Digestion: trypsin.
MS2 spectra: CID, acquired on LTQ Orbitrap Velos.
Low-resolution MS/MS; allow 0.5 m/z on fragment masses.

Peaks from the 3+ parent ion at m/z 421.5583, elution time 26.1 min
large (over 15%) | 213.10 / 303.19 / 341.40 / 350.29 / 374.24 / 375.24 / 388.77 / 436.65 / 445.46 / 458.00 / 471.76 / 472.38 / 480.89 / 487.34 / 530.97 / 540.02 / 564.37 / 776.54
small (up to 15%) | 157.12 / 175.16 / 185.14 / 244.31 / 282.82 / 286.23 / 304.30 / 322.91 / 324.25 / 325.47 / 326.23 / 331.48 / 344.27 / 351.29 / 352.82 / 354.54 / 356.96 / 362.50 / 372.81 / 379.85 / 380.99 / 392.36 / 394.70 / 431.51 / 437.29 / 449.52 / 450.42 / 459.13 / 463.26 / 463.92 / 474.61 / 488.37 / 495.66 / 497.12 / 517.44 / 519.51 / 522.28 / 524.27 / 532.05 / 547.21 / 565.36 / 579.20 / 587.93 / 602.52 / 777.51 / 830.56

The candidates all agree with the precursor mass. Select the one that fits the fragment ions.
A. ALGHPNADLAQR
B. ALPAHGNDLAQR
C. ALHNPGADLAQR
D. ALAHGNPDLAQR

ALAHGNPDLAQR, labeled D. b and y ions that find a matching peak: 14 for A, 15 for B, 14 for C and 17 for D.

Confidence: 99%
Peak labels:
- y1, 175.16
- b2, 185.14
- y4²⁺, 244.31
- b6²⁺, 282.82
- y2-NH3, 286.23
- y2, 303.19
- y6-H2O²⁺, 341.40
- y6²⁺, 350.29
- y3, 374.24
- b8²⁺, 388.77
- b9-H2O²⁺ or b9-NH3²⁺, 436.65
- b9²⁺, 445.46
- b10-H2O²⁺, 471.76
- b10²⁺, 480.89
- y4, 487.34
- y4+i, 488.37
- y10-H2O²⁺, 530.97
- y10²⁺, 540.02
- b6, 564.37
- b6+i, 565.36
- b8, 776.54
- b8+i, 777.51